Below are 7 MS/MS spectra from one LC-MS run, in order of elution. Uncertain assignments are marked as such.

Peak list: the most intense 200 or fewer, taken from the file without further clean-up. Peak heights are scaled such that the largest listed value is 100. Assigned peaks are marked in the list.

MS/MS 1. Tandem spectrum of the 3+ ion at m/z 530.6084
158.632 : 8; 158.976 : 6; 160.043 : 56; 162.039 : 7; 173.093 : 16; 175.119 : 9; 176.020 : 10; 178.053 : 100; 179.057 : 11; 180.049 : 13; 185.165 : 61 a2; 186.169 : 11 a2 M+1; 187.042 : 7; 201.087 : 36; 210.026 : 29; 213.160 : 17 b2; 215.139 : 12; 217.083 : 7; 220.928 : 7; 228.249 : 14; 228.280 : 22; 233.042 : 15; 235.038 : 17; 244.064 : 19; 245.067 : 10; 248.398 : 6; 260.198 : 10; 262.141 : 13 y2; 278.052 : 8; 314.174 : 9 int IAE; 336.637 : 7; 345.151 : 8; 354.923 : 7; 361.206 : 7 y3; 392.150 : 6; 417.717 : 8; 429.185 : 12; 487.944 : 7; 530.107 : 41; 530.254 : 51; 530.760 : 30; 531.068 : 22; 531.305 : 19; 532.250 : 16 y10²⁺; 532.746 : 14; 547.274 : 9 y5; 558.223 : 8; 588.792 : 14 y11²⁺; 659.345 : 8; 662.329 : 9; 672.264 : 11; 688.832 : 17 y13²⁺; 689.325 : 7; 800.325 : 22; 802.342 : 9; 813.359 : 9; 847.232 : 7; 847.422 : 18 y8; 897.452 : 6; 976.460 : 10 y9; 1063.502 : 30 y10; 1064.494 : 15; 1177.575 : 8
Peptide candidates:
1. VIAEISEGDKADVDK selected as M+1 | very high

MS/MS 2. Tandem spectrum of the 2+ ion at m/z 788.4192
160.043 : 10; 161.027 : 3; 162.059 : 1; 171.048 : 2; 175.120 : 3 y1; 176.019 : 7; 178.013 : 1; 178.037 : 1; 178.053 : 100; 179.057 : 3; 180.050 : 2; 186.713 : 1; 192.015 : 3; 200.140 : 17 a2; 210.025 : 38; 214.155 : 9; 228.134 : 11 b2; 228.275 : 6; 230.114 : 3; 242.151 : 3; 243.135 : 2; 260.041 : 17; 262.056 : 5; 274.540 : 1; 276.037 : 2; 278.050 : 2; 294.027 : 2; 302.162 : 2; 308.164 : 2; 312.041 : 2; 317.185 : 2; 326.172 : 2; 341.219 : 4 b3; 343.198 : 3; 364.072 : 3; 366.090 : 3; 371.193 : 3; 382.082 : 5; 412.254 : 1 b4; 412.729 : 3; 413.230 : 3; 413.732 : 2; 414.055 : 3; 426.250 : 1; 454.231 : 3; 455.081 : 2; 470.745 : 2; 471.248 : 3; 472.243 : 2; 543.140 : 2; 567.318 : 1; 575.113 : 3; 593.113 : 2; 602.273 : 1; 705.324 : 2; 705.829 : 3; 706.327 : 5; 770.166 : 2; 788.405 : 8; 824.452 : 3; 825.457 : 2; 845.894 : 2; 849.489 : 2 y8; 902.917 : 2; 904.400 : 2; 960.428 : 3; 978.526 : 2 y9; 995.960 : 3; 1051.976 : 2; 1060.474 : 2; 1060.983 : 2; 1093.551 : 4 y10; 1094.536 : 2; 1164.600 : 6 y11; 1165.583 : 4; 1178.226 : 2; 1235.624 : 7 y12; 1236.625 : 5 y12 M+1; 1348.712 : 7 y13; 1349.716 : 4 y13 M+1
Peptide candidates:
1. (+57.02)-GILAADESTSTIGKR | moderate

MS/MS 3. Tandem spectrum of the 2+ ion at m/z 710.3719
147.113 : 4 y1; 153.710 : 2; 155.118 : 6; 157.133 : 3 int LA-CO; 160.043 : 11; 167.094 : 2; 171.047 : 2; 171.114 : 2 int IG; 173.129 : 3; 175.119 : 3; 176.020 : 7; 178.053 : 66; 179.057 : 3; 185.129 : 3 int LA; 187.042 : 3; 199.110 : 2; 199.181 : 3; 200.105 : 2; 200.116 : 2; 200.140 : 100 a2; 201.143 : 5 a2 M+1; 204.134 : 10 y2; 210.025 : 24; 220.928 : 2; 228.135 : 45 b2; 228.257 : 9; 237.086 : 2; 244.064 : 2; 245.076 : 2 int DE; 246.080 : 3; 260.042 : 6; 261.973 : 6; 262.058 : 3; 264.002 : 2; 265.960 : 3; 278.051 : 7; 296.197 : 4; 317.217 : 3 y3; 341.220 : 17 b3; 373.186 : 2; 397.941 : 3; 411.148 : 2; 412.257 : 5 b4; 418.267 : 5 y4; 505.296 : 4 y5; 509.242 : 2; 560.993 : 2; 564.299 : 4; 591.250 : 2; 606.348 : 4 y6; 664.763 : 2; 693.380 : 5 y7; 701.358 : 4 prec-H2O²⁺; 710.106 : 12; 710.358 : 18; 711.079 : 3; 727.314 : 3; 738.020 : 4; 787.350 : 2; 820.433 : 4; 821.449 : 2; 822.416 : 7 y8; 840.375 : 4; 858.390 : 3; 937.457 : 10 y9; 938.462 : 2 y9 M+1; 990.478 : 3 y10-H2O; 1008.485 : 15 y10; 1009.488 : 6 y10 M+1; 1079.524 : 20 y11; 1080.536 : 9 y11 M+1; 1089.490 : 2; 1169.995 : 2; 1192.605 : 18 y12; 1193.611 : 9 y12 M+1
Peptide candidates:
1. (+57.02)-GILAADESTSTIGK | moderate

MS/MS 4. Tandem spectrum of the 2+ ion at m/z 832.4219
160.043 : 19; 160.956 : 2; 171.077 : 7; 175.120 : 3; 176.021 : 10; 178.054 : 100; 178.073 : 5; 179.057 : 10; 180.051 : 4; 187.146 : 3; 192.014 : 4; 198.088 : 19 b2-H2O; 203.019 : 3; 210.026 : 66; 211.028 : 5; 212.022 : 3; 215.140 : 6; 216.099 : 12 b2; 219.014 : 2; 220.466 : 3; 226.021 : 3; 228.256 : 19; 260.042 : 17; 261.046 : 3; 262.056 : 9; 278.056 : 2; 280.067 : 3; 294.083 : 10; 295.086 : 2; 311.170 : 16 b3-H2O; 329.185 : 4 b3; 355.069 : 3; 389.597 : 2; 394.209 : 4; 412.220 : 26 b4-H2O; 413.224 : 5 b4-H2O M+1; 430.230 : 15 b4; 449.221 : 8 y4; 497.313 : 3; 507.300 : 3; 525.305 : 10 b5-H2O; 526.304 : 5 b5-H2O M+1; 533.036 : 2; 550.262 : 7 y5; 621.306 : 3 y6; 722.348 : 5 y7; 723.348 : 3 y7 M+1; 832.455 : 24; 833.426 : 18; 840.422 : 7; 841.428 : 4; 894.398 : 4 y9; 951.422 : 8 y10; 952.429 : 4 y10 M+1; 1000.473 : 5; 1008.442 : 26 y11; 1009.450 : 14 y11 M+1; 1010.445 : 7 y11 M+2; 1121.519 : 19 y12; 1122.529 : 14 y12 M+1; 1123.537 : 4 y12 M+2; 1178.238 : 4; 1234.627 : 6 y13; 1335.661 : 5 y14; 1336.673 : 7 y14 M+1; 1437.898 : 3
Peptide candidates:
1. (+57.02)-GTITIIGGGDTATC(+57.02)AAK | moderate

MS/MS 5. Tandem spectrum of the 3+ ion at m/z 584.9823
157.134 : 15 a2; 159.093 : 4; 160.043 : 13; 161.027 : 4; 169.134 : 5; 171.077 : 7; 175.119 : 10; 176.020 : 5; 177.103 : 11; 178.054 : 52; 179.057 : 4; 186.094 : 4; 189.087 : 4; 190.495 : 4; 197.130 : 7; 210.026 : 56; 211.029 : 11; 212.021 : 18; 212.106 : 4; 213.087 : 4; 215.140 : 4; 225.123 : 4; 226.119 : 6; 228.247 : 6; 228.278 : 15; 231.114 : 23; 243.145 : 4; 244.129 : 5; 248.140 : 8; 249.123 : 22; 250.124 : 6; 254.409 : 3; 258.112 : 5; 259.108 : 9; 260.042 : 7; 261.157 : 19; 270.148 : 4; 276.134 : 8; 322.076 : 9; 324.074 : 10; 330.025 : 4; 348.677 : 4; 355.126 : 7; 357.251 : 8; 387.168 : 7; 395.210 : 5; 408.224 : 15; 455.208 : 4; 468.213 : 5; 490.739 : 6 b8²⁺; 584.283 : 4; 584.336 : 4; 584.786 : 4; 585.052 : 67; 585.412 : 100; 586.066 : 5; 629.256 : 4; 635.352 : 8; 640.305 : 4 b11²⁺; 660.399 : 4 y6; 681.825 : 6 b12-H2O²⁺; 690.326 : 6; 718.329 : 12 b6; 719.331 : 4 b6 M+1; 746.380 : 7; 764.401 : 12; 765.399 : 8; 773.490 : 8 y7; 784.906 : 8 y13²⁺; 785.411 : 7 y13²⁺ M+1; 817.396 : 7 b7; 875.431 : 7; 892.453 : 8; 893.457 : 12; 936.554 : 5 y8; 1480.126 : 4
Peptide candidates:
1. ALSDHH(+57.02)VYLEGTLLK | very low
2. ALSDH(+57.02)HVYLEGTLLK | very low
3. (+57.02)-ALSDHHVYLEGTLLK | very low
The doubt is over which residue is modified.

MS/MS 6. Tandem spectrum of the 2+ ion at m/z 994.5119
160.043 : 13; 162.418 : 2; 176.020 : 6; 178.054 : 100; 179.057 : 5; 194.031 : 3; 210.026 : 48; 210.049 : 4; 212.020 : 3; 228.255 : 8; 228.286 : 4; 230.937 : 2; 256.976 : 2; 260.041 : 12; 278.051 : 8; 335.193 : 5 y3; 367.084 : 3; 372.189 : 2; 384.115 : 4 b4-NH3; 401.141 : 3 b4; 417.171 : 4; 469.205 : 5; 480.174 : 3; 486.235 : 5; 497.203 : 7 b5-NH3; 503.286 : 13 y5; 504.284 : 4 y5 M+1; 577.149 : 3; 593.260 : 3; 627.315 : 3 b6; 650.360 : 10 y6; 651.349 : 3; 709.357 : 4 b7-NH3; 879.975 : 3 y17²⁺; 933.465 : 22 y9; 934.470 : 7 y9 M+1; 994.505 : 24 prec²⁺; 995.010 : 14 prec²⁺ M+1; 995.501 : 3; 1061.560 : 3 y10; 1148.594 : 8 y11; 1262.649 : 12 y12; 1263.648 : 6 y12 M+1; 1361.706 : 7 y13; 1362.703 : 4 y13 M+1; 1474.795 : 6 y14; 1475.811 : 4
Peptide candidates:
1. NN(+0.98)GNILVNSKPADFPASTK | high

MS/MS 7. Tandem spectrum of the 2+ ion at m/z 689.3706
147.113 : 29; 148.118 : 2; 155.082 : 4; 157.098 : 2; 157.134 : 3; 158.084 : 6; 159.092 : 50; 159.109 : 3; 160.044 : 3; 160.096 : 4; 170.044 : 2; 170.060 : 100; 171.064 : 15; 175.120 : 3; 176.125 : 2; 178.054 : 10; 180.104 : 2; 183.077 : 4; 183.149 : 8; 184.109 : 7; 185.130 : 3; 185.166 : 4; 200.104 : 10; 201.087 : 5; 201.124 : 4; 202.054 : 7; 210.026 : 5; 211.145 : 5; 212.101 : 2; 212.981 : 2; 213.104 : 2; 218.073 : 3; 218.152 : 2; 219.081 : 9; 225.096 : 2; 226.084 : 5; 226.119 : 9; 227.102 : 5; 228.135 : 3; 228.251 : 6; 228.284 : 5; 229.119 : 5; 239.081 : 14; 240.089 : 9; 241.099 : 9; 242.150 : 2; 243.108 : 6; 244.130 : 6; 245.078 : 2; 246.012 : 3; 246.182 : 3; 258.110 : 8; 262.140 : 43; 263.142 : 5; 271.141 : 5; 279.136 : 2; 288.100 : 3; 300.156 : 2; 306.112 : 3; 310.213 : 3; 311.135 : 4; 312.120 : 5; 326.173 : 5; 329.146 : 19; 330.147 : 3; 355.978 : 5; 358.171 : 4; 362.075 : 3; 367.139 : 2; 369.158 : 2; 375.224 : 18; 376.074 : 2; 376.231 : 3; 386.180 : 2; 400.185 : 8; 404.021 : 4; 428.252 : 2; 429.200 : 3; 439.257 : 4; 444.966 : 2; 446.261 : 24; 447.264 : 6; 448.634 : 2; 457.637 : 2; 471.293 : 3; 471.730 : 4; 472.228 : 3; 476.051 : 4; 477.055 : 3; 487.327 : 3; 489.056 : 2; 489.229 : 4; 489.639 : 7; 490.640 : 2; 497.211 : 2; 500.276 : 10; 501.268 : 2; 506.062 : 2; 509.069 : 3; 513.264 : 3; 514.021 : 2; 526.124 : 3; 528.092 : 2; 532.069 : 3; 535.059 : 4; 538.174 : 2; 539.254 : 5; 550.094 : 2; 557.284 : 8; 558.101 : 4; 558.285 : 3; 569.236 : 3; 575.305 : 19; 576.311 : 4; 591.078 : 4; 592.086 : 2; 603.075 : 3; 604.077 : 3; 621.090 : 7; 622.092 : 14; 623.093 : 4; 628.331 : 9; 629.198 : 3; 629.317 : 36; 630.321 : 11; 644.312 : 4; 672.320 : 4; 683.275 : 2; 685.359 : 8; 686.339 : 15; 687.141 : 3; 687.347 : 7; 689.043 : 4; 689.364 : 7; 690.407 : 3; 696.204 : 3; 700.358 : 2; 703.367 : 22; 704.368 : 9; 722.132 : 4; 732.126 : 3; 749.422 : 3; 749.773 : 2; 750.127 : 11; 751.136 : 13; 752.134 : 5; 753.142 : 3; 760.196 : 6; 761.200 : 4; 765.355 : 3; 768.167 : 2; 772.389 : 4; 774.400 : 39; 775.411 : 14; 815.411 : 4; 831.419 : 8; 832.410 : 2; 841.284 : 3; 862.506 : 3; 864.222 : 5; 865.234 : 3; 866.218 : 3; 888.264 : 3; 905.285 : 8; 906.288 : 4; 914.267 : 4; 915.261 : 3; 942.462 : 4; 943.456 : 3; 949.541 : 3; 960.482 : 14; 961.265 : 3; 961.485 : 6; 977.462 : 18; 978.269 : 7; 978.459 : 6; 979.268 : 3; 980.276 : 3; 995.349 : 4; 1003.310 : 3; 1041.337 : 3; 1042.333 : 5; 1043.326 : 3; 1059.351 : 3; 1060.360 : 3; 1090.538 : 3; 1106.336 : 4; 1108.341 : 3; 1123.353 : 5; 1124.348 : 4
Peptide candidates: not identified

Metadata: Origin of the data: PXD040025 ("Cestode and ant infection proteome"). Sample organism: Temnothorax nylanderi. Digested with trypsin. Peptides were fragmented with HCD and the spectra were recorded on Q Exactive HF.